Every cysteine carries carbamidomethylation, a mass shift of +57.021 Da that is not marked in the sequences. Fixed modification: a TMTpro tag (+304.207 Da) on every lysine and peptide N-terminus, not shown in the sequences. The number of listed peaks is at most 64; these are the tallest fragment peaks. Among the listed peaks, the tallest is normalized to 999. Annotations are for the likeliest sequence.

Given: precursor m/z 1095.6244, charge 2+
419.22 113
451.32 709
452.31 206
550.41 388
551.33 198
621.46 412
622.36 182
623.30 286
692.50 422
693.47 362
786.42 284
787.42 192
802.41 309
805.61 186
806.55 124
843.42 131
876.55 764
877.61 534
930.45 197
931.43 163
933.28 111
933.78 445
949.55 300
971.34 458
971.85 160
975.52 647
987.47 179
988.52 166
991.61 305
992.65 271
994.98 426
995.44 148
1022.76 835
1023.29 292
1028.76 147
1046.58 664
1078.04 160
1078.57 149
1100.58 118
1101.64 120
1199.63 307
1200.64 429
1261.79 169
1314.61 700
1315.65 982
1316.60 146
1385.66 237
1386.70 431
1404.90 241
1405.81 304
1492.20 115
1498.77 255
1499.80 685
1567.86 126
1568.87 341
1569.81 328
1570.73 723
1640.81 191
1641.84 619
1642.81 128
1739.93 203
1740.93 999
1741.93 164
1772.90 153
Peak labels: y1 = 451.32, y2 = 550.41, y3 = 621.46, y4 = 692.50, y5 = 805.61, y6 = 876.55, y7 = 991.61, y12 = 1404.90, y13 = 1567.86, b1 = 419.22, b3 = 623.30, b4 = 786.42, b5 = 843.42, b6 = 930.45, b7 = 987.47, b8 = 1100.58, b9 = 1199.63, b10 = 1314.61, b11 = 1385.66, b12 = 1498.77, b14 = 1640.81, b15 = 1739.93, y1+i = 452.31, y3+i = 622.36, y5+i = 806.55, y6+i = 877.61
Candidate: NGFYGSGLVDALAAVK
Reliability: high, 99%
Precursor mass error: +0.0 ppm | Share of listed intensity explained: 37% | Cleavages seen: 14 of 15 | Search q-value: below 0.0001 | Source protein: Secreted subtilisin-like protease (KY5_1731, A0A291Q4X0) | Position in protein: 497-512 | Taxon: Streptomyces formicae | Measured neutral mass: 2189.234 Da

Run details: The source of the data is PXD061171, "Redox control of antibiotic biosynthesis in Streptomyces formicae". The sample analysed here came from Streptomyces formicae. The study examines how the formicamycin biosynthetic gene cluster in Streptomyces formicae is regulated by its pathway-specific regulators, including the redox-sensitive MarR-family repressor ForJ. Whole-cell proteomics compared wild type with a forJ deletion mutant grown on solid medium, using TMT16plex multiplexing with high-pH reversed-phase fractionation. Proteolysis: trypsin. The instrument was Orbitrap Eclipse, and the fragmentation method was CID. Fragments were measured at unit resolution, so match them within 0.5 m/z.